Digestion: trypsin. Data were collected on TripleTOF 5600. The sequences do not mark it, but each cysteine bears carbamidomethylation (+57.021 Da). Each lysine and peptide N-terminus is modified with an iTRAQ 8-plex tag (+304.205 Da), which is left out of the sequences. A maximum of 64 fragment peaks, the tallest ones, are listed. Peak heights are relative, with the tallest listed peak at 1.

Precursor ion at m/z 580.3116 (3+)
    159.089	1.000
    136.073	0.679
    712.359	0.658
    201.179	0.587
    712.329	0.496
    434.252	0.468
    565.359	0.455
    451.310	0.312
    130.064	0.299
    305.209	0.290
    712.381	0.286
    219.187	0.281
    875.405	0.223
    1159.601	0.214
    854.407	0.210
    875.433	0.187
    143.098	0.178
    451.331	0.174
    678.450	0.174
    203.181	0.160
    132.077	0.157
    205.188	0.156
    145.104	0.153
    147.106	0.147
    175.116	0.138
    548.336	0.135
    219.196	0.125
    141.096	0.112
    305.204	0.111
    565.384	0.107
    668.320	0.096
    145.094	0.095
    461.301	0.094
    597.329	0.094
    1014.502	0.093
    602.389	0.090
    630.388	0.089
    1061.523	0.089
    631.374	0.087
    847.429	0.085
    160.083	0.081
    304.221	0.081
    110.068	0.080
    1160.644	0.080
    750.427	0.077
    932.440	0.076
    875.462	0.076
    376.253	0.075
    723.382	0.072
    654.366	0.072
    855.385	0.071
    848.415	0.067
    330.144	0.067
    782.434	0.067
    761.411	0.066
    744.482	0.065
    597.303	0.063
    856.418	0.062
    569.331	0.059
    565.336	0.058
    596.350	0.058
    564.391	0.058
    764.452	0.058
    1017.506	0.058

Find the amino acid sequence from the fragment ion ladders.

The precursor has m/z 580.3116 and charge 3+, which gives a neutral mass of 1737.913 Da.

Beginning at water plus a proton (19.018), read the y ions from the C-terminus:
y1 451.310: +432.292 = K(+304.21)
y2 565.359: +114.049 = N
y3 678.450: +113.091 = L/I
The whole peptide (MH+) lies 1060.47 above the last y ion, matching a stretch that the mass alone does not identify

With a proton (1.007) as the starting point, the b ladder from the N-terminus reads:
b1 434.252: +433.245 = E with the terminal +304.21
b2 597.329: +163.077 = Y
b3 712.359: +115.030 = D
b4 875.405: +163.046 = Y

Joining the ladders at b 875.405 and y 678.450: 186.07 = W

The matching sequence is EYDYWINK, which has a calculated mass of 1737.919 Da. The mass differences alone cannot distinguish L from I.

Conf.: secure
Assignments: Imm-W (159.089), b3 (712.359), b1 (434.252), y2 (565.359), y1 (451.310), intact tag (305.209), b4 (875.405), y3 (678.450), y2-NH3 (548.336), b2 (597.329), a2 (569.331)